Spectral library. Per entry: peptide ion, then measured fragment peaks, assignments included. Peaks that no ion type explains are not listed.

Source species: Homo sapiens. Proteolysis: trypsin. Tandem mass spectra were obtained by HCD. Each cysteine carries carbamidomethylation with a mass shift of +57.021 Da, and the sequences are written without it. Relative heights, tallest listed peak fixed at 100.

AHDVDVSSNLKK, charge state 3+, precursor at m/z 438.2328
{110.071, 11.4} (H immonium)
{129.102, 48.8} (y1-H2O)
{130.086, 12.5} (y1-NH3)
{147.113, 16.8} (y1)
{175.071, 4.7} (internal-SS)
{181.108, 13.4} (a2)
{187.108, 24.7} (internal-VS)
{202.082, 12.9} (internal-SN)
{209.103, 57.2} (b2)
{215.102, 6.5} (internal-DV)
{242.186, 11.4} (internal-LK)
{253.093, 9.5} (internal-HD)
{257.197, 5.0} (y2-H2O)
{269.616, 5.1} (b5++)
{275.207, 24.3} (y2)
{289.114, 12.4} (internal-SSN)
{295.187, 5.7} (y5++)
{315.166, 4.6} (internal-SNL)
{324.130, 37.0} (b3)
{330.130, 5.8} (internal-DVD)
{388.292, 10.7} (y3)
{402.198, 7.1} (internal-SSNL)
{423.198, 21.7} (b4)
{467.188, 22.7} (internal-HDVD)
{502.334, 12.3} (y4)
{520.214, 5.6} (b5-H2O)
{538.225, 100.0} (b5)
{589.366, 31.1} (y5)
{609.298, 7.2} (a6)
{637.294, 17.6} (b6)
{676.398, 42.4} (y6)
{890.495, 6.9} (y8)
Posterior probability: 99%